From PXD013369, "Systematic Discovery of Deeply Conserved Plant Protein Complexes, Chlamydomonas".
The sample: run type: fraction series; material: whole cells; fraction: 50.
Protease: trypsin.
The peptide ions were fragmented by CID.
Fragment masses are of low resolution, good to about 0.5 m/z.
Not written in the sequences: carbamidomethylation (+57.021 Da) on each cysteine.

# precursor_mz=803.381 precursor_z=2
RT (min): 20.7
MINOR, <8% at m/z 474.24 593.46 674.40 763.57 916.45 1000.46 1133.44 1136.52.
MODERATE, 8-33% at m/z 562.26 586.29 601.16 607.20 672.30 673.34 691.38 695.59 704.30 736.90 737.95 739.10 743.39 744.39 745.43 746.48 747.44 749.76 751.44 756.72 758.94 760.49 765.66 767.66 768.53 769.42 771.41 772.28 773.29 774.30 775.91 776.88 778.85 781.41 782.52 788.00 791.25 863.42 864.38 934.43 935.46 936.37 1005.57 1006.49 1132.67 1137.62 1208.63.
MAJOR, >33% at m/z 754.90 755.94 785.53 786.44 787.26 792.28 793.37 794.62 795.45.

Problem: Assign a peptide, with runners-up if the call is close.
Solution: AQQAAMAAATESEQAK
Conf.: secure, 99%

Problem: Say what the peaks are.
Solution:
562.26,y5
601.16,b6
672.30,b7
691.38,y6
743.39,b8
792.28,y7
794.62,prec-H2O 2+
863.42,y8
916.45,y9-H2O
934.43,y9
1005.57,y10
1136.52,y11

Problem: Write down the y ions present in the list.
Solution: y5, y6, y7, y8, y9, y10 and y11.